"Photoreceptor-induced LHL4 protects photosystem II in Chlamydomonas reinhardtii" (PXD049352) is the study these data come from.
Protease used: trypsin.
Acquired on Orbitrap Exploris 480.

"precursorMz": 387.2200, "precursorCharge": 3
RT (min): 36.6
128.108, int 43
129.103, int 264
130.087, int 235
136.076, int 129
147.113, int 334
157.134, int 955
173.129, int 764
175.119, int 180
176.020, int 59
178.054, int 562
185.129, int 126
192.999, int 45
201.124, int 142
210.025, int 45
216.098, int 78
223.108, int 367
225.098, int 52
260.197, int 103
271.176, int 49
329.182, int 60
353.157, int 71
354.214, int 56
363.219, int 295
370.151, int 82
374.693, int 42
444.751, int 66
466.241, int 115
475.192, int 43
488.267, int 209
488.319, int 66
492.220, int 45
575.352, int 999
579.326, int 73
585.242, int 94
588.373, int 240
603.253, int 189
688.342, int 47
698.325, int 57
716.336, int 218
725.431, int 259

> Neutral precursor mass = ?
In daltons, 1158.638, from (m/z − 1.00728) × 3.

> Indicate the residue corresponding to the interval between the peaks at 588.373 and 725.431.
It works out to 137.058, which fits histidine (H) (residue mass 137.059).

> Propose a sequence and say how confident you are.
AISYHSQIIK
Estimated confidence: 99%

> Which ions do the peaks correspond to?
a2+	157.134
y1+	147.113
y6++	363.219
y1-H2O+	129.103
y6+	725.431
y5+	588.373
y1-NH3+	130.087
y8++	488.267
immonium Y	136.076
b2+	185.129
int(HSQI)	466.241
y2+	260.197
int(HSQ)	353.157
y7++	444.751
int(SQI)	329.182
y6-H2O++	354.214
int(SYHS)	475.192

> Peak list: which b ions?
b2.

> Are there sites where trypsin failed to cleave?
Zero.